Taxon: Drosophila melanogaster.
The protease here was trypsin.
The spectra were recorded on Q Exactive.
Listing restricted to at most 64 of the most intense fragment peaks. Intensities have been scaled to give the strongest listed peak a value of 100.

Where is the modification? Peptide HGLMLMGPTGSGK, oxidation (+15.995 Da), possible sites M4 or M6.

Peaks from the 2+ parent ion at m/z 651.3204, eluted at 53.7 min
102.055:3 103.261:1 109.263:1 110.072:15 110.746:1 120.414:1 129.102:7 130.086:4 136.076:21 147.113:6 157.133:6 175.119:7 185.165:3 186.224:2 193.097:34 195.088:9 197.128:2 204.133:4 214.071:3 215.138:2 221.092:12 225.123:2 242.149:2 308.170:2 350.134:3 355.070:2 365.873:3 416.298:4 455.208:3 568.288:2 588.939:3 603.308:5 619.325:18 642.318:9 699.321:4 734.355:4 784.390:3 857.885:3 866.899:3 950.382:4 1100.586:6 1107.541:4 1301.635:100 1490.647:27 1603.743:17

M4 carries the modification: HGLM(+15.99)LMGPTGSGK. b(4) at 455.208, b(5) at 568.288 and y(8) at 734.355 will fit M4 but will not fit M6.

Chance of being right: 0.99
Assigned peaks: immonium H 110.072; y(1)-H2O 129.102; y(1)-NH3 130.086; y(1) 147.113; b(2) 195.088; y(2) 204.133; b(3) 308.170; b(4) 455.208; b(5) 568.288; y(7) 603.308; precursor-H2O++ 642.318; b(6) 699.321; y(8) 734.355; y(11) 1107.541; precursor 1301.635